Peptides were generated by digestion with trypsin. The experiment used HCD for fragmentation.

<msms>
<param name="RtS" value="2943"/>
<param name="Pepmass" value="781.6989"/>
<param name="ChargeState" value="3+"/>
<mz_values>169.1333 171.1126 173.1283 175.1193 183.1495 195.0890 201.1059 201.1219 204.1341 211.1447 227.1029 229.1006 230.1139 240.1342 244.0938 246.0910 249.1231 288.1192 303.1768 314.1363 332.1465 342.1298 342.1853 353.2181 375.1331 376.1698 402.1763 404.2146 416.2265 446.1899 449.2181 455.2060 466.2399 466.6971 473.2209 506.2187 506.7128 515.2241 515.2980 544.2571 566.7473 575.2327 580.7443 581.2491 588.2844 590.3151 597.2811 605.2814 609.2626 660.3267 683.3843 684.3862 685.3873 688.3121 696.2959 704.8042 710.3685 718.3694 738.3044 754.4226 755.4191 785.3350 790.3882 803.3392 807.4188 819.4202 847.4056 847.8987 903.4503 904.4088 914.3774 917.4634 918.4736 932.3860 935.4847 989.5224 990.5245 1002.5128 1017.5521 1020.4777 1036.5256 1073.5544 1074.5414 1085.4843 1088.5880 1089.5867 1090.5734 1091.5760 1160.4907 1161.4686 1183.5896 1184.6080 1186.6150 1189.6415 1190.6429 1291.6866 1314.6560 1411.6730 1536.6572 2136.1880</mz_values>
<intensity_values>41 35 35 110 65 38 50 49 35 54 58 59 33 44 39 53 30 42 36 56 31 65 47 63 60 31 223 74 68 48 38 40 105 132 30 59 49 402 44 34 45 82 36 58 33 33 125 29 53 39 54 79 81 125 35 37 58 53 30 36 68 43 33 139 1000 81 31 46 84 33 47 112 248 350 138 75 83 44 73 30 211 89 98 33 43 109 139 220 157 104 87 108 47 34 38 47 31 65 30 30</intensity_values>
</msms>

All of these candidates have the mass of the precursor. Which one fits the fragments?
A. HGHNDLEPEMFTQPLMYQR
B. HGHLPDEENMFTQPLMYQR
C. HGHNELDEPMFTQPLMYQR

C, peptide HGHNELDEPMFTQPLMYQR. How many b and y ions match? 21 for A, 18 for B and 27 for C.

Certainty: high
Peak assignments:
175.12 y1
183.15 internal PL-CO
195.09 b2
201.11 internal PM-CO
211.14 internal PL
227.10 internal EP
229.10 internal PM
230.11 internal TQ
244.09 internal NE
249.12 internal FT
288.12 b5(2+)
303.18 y2
314.14 b3-H2O
332.15 b3
342.13 internal DEP
342.19 internal PLM
376.17 internal PMF
402.18 b7(2+)
404.21 y6(2+)
446.19 b4
449.22 y3-NH3
466.24 y3
466.70 b8(2+)
506.22 b9-H2O(2+)
506.71 b9-NH3(2+)
515.22 b9(2+)
575.23 b5
580.74 b10(2+)
597.28 y4
660.33 a6
688.31 b6
696.30 b12-NH3(2+)
704.80 b12(2+)
710.37 y5
785.34 b7-H2O
790.39 y6-NH3
803.34 b7
807.42 y6
914.38 b8-H2O
932.39 b8
935.48 y7
1036.53 y8
1160.49 b10
1183.59 y9
1314.66 y10
1411.67 y11
1536.66 b13